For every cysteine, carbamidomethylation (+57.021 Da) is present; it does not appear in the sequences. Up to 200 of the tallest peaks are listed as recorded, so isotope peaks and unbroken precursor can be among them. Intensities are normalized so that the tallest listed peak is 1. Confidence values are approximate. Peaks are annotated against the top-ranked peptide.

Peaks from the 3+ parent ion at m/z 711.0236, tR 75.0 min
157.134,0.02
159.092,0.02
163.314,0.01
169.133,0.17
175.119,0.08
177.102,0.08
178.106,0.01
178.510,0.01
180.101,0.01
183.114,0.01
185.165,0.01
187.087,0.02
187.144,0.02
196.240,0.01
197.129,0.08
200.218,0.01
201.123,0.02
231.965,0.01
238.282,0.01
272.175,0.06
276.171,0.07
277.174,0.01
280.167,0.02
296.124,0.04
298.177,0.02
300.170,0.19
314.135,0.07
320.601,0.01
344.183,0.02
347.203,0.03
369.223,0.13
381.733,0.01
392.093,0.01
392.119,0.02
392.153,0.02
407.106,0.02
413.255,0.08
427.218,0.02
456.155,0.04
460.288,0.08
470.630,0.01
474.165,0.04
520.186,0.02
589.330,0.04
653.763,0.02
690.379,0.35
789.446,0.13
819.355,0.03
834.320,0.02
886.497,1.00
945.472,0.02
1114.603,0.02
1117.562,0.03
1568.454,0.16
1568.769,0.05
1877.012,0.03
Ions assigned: 175.119 [y1 +R]; 347.203 [y3 +AT]; 460.288 [y4 +L]; 589.330 [y5 +E]; 690.379 [y6 +T]; 789.446 [y7 +V]; 886.497 [y8 +P]; 1114.603 [y10 +DI]; 300.170 [b2 +LW]; 413.255 [b3 +L]; 819.355 [b6 +MDC]; 272.175 [a2]; 169.133 [internal PV-CO]; 183.114 [internal VT-H2O]; 197.129 [internal PV]; 201.123 [internal VT]; 280.167 [internal PVT-H2O]; 296.124 [internal PTD-H2O]; 298.177 [internal PVT]; 314.135 [internal PTD]; 344.183 [internal TEL]; 407.106 [internal MDC]; 427.218 [internal PTDI]; 474.165 [internal DCPT]; 520.186 [internal LMDC]; 159.092 [W immonium]
Suggested sequence: LWLMDCPTDIPVTELATR
Est. probability: 0.99
Alternative assignments: none
Modifications: only the fixed ones; Formula: C94H151N23O29S2; Calculated mass: 2130.0489 Da; Explained intensity: 74%; Bonds covered: 11 of 17; Residues the ladder does not order: L1-W2, M4-C6, P7-T8, D9-I10, A16-T17

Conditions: Sample origin: Schistosoma mansoni. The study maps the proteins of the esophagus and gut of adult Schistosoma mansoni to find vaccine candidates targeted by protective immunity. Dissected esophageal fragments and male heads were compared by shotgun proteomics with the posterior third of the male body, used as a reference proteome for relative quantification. Proteins were cut into peptides with trypsin.